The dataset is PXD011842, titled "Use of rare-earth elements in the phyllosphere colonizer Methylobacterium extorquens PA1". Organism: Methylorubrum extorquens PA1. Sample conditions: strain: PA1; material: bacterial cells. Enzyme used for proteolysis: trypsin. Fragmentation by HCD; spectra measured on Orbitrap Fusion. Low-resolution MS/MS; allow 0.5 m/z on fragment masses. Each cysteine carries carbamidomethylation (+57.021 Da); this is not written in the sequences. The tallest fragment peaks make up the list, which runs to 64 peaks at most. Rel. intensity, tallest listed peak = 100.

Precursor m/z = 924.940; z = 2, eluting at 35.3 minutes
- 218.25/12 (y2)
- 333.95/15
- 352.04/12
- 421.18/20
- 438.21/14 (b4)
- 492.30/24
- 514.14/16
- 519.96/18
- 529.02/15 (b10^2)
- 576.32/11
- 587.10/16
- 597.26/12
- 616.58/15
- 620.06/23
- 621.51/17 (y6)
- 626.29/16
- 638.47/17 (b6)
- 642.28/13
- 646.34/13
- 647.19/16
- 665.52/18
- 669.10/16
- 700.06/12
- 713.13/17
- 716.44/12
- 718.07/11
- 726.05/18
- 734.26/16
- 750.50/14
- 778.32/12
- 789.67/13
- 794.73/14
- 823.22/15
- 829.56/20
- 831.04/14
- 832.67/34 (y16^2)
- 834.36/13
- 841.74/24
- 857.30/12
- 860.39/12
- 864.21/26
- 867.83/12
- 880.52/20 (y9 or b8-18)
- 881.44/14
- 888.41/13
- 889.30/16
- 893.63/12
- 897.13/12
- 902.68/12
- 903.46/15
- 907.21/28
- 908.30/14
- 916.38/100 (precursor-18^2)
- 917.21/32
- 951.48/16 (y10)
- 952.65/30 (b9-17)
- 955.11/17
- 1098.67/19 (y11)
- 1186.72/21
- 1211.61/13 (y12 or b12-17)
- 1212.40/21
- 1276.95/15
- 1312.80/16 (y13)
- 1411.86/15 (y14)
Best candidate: QGHDVTLFASGDSQTSAK
Certainty: 99%
PTMs: none
Formula: C77H121N23O30
Calculated mass: 1847.8650 Da
Backbone bonds with an ion: 9 of 17
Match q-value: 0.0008
Neutral mass: 1847.865 Da